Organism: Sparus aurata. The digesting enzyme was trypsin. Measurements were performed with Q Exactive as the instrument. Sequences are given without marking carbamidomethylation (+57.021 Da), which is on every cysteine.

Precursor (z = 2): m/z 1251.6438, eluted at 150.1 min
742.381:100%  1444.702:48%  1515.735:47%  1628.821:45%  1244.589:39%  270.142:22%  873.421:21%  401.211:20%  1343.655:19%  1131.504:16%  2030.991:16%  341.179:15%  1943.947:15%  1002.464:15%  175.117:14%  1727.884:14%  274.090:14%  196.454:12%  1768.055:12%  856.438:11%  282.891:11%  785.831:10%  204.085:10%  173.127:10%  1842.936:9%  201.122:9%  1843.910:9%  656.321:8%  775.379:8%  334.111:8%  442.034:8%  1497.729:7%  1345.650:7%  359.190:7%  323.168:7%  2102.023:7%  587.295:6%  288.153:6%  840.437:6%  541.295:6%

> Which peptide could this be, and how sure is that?
LSSIASTDVLATVLEEMPPFPER
Assignment confidence: 99%

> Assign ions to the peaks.
y1 = 175.117, y3 = 401.211, y6 = 742.381, y7 = 873.421, y8 = 1002.464, y9 = 1131.504, y10 = 1244.589, y11 = 1343.655, y12 = 1444.702, y13 = 1515.735, y14 = 1628.821, y15 = 1727.884, y17 = 1943.947, y18 = 2030.991, y19 = 2102.023, b2 = 201.122, b3 = 288.153, b8 = 775.379, y13-H2O = 1497.729, b3-H2O = 270.142, b6-H2O = 541.295, b9-H2O = 856.438, a2 = 173.127, int(SSIA) = 359.190